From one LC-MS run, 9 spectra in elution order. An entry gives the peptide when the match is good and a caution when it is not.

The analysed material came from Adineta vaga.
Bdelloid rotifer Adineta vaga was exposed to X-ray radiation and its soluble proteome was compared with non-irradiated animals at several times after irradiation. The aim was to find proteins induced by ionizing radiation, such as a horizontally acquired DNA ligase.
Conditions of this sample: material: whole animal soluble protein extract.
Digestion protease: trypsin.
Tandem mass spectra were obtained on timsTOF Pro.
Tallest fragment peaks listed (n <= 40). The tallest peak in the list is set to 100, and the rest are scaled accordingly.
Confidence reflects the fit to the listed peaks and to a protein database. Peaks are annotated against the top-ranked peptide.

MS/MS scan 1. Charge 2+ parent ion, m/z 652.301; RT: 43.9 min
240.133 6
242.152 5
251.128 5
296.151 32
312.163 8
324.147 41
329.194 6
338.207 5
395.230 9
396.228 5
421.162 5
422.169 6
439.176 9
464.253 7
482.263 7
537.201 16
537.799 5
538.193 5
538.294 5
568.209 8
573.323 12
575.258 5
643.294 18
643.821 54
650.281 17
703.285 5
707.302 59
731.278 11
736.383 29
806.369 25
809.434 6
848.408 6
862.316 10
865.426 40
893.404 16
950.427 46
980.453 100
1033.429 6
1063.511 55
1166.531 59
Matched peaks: 296.15 a2, 312.16 y3-NH3, 324.15 b2, 329.19 y3, 421.16 b3-H2O, 439.18 b3, 568.21 b4, 573.32 y5, 575.26 y9-NH3++, 643.29 precursor-H2O++, 703.29 a5, 731.28 b5, 736.38 y6, 848.41 y7-NH3, 862.32 b6, 865.43 y7, 980.45 y8, 1166.53 y9
Top candidate: HWDEYMLGPR (secure, 99%)
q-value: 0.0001 | Order not fixed by the main ion series: G8-R10

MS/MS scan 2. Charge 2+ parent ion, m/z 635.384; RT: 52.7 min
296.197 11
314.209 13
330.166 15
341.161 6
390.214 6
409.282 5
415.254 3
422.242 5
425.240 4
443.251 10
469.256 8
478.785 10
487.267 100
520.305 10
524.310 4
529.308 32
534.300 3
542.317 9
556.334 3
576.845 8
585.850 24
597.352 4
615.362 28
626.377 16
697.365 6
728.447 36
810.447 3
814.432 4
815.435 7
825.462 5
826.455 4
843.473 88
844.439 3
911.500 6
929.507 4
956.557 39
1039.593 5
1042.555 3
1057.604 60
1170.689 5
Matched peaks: 296.20 b3-H2O, 314.21 b3, 330.17 int TID, 341.16 int PGW, 390.21 y3, 409.28 b4-H2O, 422.24 y7++, 443.25 int LTID, 469.26 y4-H2O, 478.79 y8++, 487.27 y4, 520.31 y9-H2O++, 524.31 b5-H2O, 529.31 y9++, 542.32 b5, 576.85 y10-H2O++, 585.85 y10++, 615.36 y5, 626.38 precursor-H2O++, 728.45 y6, 825.46 y7-H2O, 826.46 y7-NH3, 843.47 y7, 956.56 y8, 1039.59 y9-H2O, 1057.60 y9, 1170.69 y10
Top candidate: VLTIDIKPGWK (secure, 99%)
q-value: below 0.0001 | Order not fixed by the main ion series: G9-K11

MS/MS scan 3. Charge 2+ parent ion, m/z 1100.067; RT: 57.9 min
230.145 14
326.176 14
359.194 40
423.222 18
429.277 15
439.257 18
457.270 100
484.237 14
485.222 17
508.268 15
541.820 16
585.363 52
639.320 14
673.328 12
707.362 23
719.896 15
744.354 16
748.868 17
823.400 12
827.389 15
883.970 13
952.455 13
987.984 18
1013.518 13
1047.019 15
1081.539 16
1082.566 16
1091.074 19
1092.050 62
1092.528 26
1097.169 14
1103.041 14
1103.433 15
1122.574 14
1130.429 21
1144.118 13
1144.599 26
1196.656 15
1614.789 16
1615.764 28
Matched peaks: 359.19 int ETK, 423.22 y3, 439.26 b4-H2O, 457.27 b4, 585.36 b5, 673.33 y5, 744.35 y6, 1091.07 precursor-H2O++, 1196.66 b11, 1614.79 y15
Top candidate: LLETKPATNLDSTAASYFEK (probable, 90%)
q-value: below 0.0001 | Order not fixed by the main ion series: L1-T4, P6-D11, S12-A14, S16-Y17, F18-K20

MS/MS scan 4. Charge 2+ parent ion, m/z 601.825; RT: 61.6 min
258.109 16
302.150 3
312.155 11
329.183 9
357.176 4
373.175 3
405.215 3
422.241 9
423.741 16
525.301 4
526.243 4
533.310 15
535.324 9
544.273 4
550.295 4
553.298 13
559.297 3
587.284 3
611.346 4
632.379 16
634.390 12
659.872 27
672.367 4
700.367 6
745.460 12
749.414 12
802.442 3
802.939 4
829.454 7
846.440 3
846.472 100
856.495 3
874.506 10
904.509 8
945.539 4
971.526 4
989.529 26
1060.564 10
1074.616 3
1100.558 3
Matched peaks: 258.11 b3, 312.16 int DVP, 329.18 a4, 357.18 b4, 405.22 y3-NH3, 422.24 y3, 423.74 y7++, 535.32 y4, 553.30 int PDVLQ, 634.39 y5, 700.37 int PDVLQF, 749.41 y6, 829.45 y7-NH3, 846.47 y7, 945.54 y8, 1060.56 y9
Top candidate: AADVPDVLQFK (secure, 99%)
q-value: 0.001 | Order not fixed by the main ion series: Q9-K11

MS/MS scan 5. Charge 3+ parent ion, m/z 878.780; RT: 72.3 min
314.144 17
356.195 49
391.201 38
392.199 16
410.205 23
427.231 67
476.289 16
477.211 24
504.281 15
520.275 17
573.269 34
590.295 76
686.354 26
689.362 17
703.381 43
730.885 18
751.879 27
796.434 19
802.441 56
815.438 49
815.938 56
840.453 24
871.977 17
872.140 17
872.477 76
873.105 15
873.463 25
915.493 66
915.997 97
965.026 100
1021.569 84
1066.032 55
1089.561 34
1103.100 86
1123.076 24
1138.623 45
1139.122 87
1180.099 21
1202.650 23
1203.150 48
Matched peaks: 391.20 b3, 476.29 a4, 504.28 b4, 520.28 y4-NH3, 751.88 y13++, 873.11 precursor-NH3+++, 1066.03 y19++
Top candidate: LYNIGSEELIPLSSHTDEVQYVK (uncertain, 60%)

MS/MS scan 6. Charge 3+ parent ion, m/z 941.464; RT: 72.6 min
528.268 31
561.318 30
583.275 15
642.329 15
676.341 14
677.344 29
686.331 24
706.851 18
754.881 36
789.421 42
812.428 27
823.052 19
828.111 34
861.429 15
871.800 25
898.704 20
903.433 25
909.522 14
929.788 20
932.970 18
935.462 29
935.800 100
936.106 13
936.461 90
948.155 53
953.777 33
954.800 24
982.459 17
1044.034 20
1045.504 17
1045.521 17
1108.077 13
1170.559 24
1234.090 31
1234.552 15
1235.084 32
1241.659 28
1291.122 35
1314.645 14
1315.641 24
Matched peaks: 528.27 y8++, 561.32 y4, 583.28 int PQLDE, 642.33 y10++, 676.34 y5, 754.88 y12++, 789.42 y6, 935.46 precursor-H2O+++, 935.80 precursor-NH3+++, 1170.56 y9, 1234.09 y20++, 1314.65 b11, 1315.64 b22-H2O++
Top candidate: EIISYQNHESLPQLDEHIDSIWR (probable, 90%)
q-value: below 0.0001 | Order not fixed by the main ion series: E1-I3, S4-L11, P12-Q13, E16-H17, S20-R23

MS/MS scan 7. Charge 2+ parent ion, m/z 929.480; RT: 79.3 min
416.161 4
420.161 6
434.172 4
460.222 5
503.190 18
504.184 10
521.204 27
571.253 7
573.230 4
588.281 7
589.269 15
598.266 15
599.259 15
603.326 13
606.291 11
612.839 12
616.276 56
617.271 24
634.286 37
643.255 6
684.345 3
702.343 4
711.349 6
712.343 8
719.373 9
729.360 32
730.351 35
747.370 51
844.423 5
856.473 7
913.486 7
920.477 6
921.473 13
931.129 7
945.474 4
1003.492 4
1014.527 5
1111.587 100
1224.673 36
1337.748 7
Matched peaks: 420.16 b4, 434.17 int SMNT, 460.22 int MNTI, 503.19 b5-H2O, 504.18 b5-NH3, 521.20 b5, 603.33 y4, 606.29 a6, 612.84 y11++, 616.28 b6-H2O, 634.29 b6, 719.37 a7, 729.36 b7-H2O, 730.35 b7-NH3, 747.37 b7, 844.42 b8, 856.47 y7, 913.49 y8, 920.48 precursor-H2O++, 945.47 b9, 1014.53 y9, 1111.59 y10, 1224.67 y11, 1337.75 y12
Top candidate: SSMNTILPTGPGVWELR (secure, 99%)
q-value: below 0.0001 | Order not fixed by the main ion series: S1-N4, P11-V13, W14-R17

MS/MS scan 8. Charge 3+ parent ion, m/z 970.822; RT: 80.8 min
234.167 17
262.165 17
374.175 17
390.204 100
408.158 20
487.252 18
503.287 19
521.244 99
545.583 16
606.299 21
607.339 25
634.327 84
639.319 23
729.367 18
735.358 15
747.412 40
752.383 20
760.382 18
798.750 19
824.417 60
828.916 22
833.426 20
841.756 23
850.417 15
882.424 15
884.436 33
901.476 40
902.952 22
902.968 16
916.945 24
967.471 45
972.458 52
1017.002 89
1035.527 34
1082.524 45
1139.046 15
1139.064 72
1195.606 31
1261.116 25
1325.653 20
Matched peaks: 374.18 int LEM, 390.20 b3, 521.24 b4, 634.33 b5, 747.41 b6, 833.43 y7, 916.95 y18++, 967.47 y19++, 1017.00 y20++, 1082.52 y21++, 1139.06 y22++, 1195.61 y23++, 1261.12 y24++, 1325.65 y25++
Top candidate: FLEMILMVTADHGPAVSGAHNTIVC(cam)AR (probable, 90%)
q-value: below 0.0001 | Order not fixed by the main ion series: F1-L2, A10-H20, N21-R27

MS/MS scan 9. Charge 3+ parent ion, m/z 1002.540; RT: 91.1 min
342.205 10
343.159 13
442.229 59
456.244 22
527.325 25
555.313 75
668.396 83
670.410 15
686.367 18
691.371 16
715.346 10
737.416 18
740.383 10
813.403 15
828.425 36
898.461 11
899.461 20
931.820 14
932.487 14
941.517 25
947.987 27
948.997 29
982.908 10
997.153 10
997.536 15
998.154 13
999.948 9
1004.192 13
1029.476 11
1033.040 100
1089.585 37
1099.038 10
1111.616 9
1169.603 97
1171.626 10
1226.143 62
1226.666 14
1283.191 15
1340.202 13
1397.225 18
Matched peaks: 342.21 int DLI, 343.16 int NDL, 442.23 b4, 456.24 int NDLI, 555.31 b5, 668.40 b6, 686.37 y6, 691.37 y12++, 813.40 y14++, 828.43 b7, 898.46 y16++, 931.82 y25+++, 941.52 b8, 947.99 y17++, 1033.04 y19++, 1089.59 y20++, 1111.62 b10, 1169.60 y21++, 1226.14 y22++, 1340.20 y24++, 1397.23 y25++
Top candidate: IVNDLIC(cam)IGIVGIEDPVRDEVPEAIEK (probable, 90%)
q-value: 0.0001 | Order not fixed by the main ion series: I1-V2, G9-I10, G12-I13, E14-D15, P16-V21, P22-K27